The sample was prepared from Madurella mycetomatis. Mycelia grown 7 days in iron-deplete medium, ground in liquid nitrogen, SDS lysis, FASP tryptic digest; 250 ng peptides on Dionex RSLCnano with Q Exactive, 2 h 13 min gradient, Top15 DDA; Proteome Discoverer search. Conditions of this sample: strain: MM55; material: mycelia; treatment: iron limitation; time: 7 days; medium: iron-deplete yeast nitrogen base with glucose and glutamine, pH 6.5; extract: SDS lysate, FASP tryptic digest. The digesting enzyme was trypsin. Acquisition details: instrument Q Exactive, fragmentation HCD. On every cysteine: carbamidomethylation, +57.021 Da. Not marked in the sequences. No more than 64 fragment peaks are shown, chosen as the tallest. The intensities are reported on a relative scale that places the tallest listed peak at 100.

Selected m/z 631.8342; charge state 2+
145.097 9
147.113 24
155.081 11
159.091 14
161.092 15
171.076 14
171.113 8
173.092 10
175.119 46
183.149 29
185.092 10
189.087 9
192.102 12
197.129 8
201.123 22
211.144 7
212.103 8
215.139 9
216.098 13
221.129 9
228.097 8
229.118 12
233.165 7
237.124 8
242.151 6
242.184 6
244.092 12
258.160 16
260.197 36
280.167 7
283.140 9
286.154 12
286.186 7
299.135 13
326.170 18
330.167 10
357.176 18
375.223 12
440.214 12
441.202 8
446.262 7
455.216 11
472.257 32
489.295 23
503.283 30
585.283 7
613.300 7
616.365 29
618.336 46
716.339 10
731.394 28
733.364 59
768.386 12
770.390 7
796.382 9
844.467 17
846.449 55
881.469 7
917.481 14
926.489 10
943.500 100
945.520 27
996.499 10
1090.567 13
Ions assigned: y1 (175.119); y3 (489.295); y4 (618.336); y5 (733.364); y6 (846.449); y7 (943.500); y7^2 (472.257); y8 (1090.567); b2 (173.092); y2-NH3 (286.186); y5-NH3 (716.339); b2-H2O (155.081); a2 (145.097); int(PL-CO) (183.149); int(LD-CO) (201.123); int(PL) (211.144); int(LD) (229.118); int(PLD) (326.170); int(PLDE) (455.216); imm W (159.091)
Candidate peptides:
#1 ATFPLDEWKR: 0.90
Mods: none
Formula: C59H87N15O16
Calculated mass: 1261.6455 Da
Share of listed intensity explained: 49%
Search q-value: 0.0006
Protein: Elongation factor 1-gamma 1 (MMYC01_204766, A0A175W7C5)
Organism: Madurella mycetomatis
Observed mass: 1261.654 Da